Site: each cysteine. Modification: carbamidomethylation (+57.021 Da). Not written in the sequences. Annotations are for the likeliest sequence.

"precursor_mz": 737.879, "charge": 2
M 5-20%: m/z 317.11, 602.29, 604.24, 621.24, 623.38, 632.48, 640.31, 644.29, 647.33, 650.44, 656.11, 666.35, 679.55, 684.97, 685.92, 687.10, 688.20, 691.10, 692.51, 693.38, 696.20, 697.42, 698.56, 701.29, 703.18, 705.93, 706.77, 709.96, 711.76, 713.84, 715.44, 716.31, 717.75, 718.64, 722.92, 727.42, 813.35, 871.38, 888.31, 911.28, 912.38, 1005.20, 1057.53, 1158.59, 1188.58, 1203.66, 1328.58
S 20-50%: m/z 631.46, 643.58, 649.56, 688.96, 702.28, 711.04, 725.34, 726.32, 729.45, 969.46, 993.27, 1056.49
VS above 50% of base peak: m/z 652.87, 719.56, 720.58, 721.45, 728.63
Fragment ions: 317.11 -> y3, 602.29 -> y11^2, 604.24 -> y6, 621.24 -> b6, 652.87 -> y12^2, 728.63 -> precursor-H2O^2, 871.38 -> b8, 969.46 -> y9, 1056.49 -> y10, 1057.53 -> y10 M+1, 1158.59 -> b11, 1203.66 -> y11, 1328.58 -> b13
Best hit: AVTFSDLHTADGLK 0.99
Mods: none
Chemical formula: C65H103N17O22
Cleavages seen: 8 of 13

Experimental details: Peptides were produced with trypsin as the protease. MS/MS fragmentation: CID. The fragment scans are low resolution (about ±0.5 m/z).